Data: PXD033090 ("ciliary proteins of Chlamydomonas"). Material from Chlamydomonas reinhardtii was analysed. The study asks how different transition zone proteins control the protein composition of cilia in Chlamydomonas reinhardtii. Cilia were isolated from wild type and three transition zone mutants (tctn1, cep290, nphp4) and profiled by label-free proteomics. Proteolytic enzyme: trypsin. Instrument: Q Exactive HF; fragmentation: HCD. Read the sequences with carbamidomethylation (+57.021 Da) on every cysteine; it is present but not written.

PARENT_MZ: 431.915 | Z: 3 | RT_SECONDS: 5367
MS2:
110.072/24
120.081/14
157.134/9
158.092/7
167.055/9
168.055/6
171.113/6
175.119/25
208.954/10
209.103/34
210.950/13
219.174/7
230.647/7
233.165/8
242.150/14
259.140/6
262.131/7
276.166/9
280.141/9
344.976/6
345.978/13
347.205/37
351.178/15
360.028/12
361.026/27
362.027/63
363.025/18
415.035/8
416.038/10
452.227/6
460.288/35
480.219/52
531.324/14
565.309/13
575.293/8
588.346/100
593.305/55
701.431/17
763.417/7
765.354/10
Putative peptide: HAAAELLGALATR
Certainty: 99%
Also possible: none
PTMs: none
Formula: C56H96N18O17
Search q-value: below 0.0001
From protein: Radial spoke protein 14 (RSP14, A8HNV0)
Species: Chlamydomonas reinhardtii
Observed mass: 1292.723 Da
Assigned peaks: 110.072 imm H | 158.092 y1-NH3 | 171.113 int LG | 175.119 y1 | 209.103 b2 | 230.647 y4(2+) | 242.150 int LGA | 259.140 y2-NH3 | 262.131 b3-H2O | 276.166 y2 | 280.141 b3 | 347.205 y3 | 351.178 b4 | 452.227 a5 | 460.288 y4 | 480.219 b5 | 531.324 y5 | 565.309 a6 | 575.293 b6-H2O | 588.346 y6 | 593.305 b6 | 701.431 y7 | 763.417 b8